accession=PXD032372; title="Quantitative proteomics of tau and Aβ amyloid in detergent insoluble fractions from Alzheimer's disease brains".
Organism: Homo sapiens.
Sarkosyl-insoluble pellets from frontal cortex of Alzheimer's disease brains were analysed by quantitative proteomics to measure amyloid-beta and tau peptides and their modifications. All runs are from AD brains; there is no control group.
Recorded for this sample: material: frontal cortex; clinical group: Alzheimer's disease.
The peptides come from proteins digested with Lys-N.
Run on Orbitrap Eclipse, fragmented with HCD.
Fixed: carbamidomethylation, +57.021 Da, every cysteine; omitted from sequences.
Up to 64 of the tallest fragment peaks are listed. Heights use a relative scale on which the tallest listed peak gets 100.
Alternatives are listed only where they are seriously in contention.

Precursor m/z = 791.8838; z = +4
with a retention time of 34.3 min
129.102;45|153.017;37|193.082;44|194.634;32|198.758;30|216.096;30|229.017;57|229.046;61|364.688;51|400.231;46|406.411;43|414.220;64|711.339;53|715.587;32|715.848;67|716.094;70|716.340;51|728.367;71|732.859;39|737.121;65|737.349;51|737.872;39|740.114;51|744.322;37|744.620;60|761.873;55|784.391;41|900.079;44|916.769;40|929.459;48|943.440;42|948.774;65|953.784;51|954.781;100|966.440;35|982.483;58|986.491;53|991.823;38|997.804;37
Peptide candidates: {"KDRVNDVCTNGQDLIKKNNHHEENISS": 0.60}
Measured neutral mass: 3163.506 Da
Peak annotations: 193.082 -> y(2), 364.688 -> b(6)^2, 400.231 -> b(3), 414.220 -> b(7)^2, 711.339 -> b(6)-NH3, 728.367 -> b(6), 953.784 -> b(24)^3